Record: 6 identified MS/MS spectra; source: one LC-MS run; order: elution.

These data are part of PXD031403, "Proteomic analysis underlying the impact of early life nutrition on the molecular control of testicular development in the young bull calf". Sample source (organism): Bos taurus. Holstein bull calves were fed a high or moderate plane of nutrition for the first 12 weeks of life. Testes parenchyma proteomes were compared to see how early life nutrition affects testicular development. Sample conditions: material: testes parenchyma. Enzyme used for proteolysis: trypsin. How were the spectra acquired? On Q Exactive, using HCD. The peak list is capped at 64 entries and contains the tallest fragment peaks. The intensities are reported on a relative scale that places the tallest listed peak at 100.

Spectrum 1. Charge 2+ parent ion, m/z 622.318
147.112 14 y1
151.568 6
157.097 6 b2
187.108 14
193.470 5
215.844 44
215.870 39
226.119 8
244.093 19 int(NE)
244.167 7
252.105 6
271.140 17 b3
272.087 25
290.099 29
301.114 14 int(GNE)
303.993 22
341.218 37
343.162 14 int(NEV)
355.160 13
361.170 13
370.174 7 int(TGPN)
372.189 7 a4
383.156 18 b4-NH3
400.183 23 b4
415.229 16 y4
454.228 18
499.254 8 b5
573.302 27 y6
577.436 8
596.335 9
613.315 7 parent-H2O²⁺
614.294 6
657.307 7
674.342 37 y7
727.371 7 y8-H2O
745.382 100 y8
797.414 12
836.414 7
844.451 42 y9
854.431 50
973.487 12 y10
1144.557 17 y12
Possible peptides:
1. VGNEVATGTGPNK | 0.99
Mods: none
Taxon: Bos taurus
Order taken from the database: G8-T9, G10-N12
Another precursor seems to contribute: SSDVGGGSPGTPPK (2+), giving y2 244.167, b3 290.099, y3 341.218, y6 596.335, y9 797.414, y10 854.431

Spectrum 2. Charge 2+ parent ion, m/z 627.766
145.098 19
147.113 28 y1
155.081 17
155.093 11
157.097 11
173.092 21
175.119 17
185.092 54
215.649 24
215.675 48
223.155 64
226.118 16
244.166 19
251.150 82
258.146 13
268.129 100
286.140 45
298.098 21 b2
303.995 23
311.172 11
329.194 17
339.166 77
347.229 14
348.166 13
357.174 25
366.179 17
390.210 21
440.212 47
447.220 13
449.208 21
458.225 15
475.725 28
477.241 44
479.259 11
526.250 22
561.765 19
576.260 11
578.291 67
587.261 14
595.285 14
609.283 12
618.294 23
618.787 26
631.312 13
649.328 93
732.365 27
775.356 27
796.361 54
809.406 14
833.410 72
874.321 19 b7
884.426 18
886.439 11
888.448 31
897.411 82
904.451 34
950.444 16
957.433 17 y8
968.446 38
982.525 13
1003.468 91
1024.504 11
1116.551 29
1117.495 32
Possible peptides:
1. HC(+57.02)TMSQEFSK | 0.90
Mods: carbamidomethylation on C2
Taxon: Bos taurus
Order taken from the database: H1-C2, T3-E7, F8-S9
Another precursor seems to contribute: HLDIAQEQGDK (2+), giving b2 251.150, b3 366.179, y4 447.220, b4 479.259, y5 576.260, y7 775.356, y8 888.448, y9 1003.468, y10 1116.551

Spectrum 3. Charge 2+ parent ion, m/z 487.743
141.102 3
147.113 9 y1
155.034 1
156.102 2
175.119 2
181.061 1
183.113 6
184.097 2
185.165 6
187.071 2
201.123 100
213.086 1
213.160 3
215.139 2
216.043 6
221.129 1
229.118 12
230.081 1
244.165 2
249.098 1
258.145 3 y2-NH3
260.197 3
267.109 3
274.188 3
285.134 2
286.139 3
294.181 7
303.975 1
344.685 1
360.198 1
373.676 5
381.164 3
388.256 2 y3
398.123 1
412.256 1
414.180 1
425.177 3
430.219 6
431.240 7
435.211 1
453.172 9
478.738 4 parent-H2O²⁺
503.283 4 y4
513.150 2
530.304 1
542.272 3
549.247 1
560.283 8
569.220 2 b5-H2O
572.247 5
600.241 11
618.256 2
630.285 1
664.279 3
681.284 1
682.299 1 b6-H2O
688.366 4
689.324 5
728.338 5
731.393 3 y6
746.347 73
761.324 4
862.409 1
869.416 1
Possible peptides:
1. QDDLDLQK | 0.90
Mods: none
Taxon: Bos taurus
Order taken from the database: Q1-D2, D3-L4, L6-Q7
Another precursor seems to contribute: DLGEEHFK (2+), giving b2 229.118, b3 286.139, y2 294.181, y3 431.240, y4 560.283, b6 681.284, y5 689.324, y6 746.347

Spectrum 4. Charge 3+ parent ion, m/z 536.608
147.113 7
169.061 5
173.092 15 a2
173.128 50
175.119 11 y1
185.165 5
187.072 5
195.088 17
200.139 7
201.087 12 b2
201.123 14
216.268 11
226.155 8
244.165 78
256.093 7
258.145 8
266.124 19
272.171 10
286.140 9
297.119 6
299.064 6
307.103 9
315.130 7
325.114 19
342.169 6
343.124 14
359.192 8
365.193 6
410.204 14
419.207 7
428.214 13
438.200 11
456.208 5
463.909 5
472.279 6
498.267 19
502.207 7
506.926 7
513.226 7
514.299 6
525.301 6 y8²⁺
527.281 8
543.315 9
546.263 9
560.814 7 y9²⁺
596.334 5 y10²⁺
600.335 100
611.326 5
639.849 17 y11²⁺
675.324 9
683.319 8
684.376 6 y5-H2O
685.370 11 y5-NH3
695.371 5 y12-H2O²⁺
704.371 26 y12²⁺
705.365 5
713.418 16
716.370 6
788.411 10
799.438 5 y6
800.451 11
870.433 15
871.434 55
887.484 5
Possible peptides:
1. AEESAAHLPEEIRR | 0.90
Mods: none
Taxon: Bos taurus
Order taken from the database: A1-E2, H7-L8, P9-R13
Another precursor seems to contribute: EGSSIGAIDPK (2+), giving y1 147.113, b2 187.072, y2 244.165, y3 359.192, y4 472.279, y5 543.315, y6 600.335, y7 713.418, y8 800.451, y9 887.484

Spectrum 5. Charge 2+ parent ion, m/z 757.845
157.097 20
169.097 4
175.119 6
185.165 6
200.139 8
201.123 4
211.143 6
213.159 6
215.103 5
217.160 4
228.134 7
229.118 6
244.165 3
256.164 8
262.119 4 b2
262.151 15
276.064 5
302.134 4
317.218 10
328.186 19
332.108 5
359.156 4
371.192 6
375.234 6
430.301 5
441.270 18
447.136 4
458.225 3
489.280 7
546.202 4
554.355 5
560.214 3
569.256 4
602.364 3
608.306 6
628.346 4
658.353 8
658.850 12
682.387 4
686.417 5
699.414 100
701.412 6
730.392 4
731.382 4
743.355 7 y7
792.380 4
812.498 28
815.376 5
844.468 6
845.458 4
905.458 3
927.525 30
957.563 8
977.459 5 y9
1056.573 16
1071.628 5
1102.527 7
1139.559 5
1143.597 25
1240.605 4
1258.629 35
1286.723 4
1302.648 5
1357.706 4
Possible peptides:
1. FNFESFPESPADK | 0.90
Mods: none
Taxon: Bos taurus
Order taken from the database: F1-N2, F3-E4, S5-F6, P7-K13

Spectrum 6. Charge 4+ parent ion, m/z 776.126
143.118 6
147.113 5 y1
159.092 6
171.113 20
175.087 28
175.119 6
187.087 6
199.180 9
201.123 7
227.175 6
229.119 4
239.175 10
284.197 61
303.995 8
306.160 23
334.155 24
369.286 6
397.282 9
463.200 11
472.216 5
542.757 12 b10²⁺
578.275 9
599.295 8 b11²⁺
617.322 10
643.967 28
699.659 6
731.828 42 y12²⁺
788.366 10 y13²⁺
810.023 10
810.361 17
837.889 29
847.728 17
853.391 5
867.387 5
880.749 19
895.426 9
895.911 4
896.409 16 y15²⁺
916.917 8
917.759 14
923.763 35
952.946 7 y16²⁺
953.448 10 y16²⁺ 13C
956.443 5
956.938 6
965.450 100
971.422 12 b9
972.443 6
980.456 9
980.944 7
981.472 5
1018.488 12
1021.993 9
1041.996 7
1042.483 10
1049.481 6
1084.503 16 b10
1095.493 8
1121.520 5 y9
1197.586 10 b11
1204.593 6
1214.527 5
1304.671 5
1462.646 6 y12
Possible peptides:
1. DQSSHYGPVLLISELPEDGC(+57.02)TEEEIRK | 0.90
Mods: carbamidomethylation on C20
Taxon: Bos taurus
Order taken from the database: D1-V9, S13-E14, P16-D18, G19-R26